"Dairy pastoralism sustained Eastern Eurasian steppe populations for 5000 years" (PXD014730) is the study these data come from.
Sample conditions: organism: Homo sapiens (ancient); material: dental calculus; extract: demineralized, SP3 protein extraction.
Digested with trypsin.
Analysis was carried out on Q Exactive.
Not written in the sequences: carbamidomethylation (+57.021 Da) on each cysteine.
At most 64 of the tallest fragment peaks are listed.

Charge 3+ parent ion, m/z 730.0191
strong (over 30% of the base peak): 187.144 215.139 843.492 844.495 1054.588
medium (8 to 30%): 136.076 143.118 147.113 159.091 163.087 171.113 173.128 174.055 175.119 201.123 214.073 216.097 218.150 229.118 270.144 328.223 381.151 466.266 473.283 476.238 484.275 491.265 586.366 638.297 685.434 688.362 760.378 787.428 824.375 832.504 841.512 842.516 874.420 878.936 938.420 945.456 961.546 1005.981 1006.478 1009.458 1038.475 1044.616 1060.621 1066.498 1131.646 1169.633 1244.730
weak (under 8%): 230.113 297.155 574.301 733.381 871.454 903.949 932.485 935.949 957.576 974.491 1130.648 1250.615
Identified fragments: 147.113 [y1]; 218.150 [y2]; 491.265 [y4]; 638.297 [y5]; 824.375 [y6]; 938.420 [y7]; 1009.458 [y8]; 935.949 [y16^2+]; 171.113 [b2]; 1066.498 [b10]; 1250.615 [b12]; 201.123 [y2-NH3]; 574.301 [y5-CH4SO]; 760.378 [y6-CH4SO]; 874.420 [y7-CH4SO]; 945.456 [y8-CH4SO]; 903.949 [y16-CH4SO^2+]; 143.118 [a2]; 136.076 [immonium Y]; 159.091 [immonium W]
Hits:
* LGM[Oxidation]DGYRGISLANWM[Oxidation]CLAK [99%]
PTMs: oxidation on M3 and oxidation on M15; Theoretical neutral mass: 2187.0275 Da; Mass error: +3.6 ppm; Explained intensity: 25%; Cleavages seen: 10 of 18; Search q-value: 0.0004; Precursor neutral mass: 2187.035 Da